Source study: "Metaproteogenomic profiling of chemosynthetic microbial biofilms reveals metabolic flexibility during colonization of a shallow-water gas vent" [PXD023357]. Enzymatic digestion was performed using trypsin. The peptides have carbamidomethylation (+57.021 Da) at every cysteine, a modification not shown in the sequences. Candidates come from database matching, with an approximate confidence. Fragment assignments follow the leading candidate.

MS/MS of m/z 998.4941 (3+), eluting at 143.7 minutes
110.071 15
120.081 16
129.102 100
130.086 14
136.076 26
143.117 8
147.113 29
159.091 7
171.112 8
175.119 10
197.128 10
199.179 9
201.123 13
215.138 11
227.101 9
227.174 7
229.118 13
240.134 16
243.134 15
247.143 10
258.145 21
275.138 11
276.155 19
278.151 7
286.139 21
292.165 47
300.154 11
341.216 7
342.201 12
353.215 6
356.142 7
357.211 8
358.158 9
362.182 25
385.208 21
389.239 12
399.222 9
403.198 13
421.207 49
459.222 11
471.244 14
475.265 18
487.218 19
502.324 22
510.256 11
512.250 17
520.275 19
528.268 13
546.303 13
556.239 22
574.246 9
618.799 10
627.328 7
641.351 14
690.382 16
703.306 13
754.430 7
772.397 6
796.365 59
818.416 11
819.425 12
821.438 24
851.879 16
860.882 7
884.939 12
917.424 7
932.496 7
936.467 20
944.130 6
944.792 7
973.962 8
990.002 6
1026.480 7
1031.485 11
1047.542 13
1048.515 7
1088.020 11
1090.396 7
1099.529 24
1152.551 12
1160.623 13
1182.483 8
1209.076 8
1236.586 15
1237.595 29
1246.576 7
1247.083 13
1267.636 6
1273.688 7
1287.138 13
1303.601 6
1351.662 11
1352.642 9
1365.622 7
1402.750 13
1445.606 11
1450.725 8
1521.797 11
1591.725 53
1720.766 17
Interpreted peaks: no ion series assigned
Match: unknown
Precursor neutral mass: 2992.460 Da